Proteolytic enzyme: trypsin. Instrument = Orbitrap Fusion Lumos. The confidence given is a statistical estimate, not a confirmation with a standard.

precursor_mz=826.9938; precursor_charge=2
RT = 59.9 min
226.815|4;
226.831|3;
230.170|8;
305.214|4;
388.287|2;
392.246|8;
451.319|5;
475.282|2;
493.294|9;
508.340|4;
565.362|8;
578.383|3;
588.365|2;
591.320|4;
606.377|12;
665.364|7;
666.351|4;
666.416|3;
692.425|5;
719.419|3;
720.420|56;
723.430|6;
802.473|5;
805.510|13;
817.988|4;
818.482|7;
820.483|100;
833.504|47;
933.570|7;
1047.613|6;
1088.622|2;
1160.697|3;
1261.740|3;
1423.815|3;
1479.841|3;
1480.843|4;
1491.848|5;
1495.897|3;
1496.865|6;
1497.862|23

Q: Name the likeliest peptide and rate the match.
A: [TMTpro]-STLNIPGTGGK[TMTpro]
Match confidence: high, 99%

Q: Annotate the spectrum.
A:
305.214  whole tag
392.246  b1
451.319  y1
475.282  b2-18
493.294  b2
508.340  y2
565.362  y3
578.383  a3
588.365  b3-18
606.377  b3
666.416  y4
692.425  a4
720.420  b4
723.430  y5
802.473  y6-18
805.510  a5
817.988  precursor-18^2
818.482  precursor-17^2
820.483  y6
833.504  b5
933.570  y7
1047.613  y8
1088.622  b8
1160.697  y9
1261.740  y10

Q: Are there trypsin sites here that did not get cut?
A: None were missed.

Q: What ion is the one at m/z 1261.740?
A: m/z: 1261.740 | Ion: y10 | Description: the last 10 residues (TLNIPGTGGK), charge 1+

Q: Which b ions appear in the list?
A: b1, b2, b3, b4, b5 and b8.

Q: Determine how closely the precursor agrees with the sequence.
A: The calculated m/z comes out at 826.9950, for an error of -1.4 ppm.